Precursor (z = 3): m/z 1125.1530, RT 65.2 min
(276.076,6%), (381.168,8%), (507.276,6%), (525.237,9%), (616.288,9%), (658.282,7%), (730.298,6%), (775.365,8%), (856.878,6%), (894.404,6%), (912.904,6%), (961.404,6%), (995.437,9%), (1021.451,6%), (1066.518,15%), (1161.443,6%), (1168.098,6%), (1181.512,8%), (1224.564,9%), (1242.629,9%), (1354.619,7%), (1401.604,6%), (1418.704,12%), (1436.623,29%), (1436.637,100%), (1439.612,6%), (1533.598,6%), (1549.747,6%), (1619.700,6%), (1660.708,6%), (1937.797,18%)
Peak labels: 894.404 = y7 | 995.437 = y8 | 1181.512 = y10 | 1436.637 = y13 | 775.365 = y14(2+) | 381.168 = b3 | 658.282 = b5 | 1937.797 = b15 | 616.288 = y5-NH3 | 525.237 = y9-NH3(2+) | 1224.564 = b10-H2O
Proposed sequence: GHWNYPLC[Carbamidomethyl]TLC[Carbamidomethyl]DC[Carbamidomethyl]FLPGTDATTC[Carbamidomethyl]DLETR (confidence 90%)
Molecular formula: C143H213N39O48S4 | Calculated monoisotopic mass: 3372.4308 Da | Error: +1.9 ppm | Explained intensity: 55% | Backbone bonds with an ion: 7 of 27 | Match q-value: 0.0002 | Source protein: Laminin subunit alpha-2 (Lama2, Q60675) | Protein positions: 1092-1119 | Organism: Mus musculus | Measured neutral mass: 3372.437 Da

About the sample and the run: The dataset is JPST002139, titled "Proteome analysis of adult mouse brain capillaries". The sample was taken from Mus musculus. Proteins were cut into peptides with trypsin. Measured on TripleTOF 5600.